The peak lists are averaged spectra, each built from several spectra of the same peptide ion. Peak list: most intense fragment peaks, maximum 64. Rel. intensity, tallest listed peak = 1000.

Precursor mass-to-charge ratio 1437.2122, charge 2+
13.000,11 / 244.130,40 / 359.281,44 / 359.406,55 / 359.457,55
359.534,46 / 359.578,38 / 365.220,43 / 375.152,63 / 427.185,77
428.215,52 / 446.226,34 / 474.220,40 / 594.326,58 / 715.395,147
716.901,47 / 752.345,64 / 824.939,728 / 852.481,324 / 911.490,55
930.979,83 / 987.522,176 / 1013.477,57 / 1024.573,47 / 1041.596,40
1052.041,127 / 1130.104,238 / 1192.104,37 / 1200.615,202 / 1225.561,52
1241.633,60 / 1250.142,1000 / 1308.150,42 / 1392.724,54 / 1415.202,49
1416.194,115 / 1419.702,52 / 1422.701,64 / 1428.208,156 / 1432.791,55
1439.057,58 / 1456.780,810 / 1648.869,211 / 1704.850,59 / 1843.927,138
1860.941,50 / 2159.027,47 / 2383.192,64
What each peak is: b(4) at 375.15, internal PAEE at 427.19, a(5) at 446.23, b(5) at 474.22, y(6) at 715.40, y(14)^2 at 824.94, y(8)-NH3 at 911.49, y(16)^2 at 930.98, y(17)^2 at 987.52, b(10) at 1013.48, y(9)-NH3 at 1024.57, y(9) at 1041.60, y(18)^2 at 1052.04, y(21)-NH3^2 at 1192.10, y(21)^2 at 1200.62, b(12) at 1225.56, y(22)^2 at 1250.14, prec-H2O^2 at 1428.21, y(12) at 1432.79, y(14) at 1648.87, y(16)-NH3 at 1843.93, y(16) at 1860.94, b(20) at 2159.03, y(21)-NH3 at 2383.19
Sequence: SATDVPAEELPDSEMFLLGRPMLQAR
Match probability: 90%
Could also be: n/a
Modified residues: none
Chemical formula: C124H201N33O41S2
Theoretical neutral mass: 2872.4099 Da
Protein: ECA polysaccharide chain length modulation protein (wzzE, P0AG00)
Location: 242-267
Protein's organism: Escherichia coli
Order not fixed by the main ion series: S1-D4, P6-E8, P11-D12, S13-E14, M15-L17, L18-R20, P21-R26

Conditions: Biological source: Escherichia coli. Acquired with HCD fragmentation.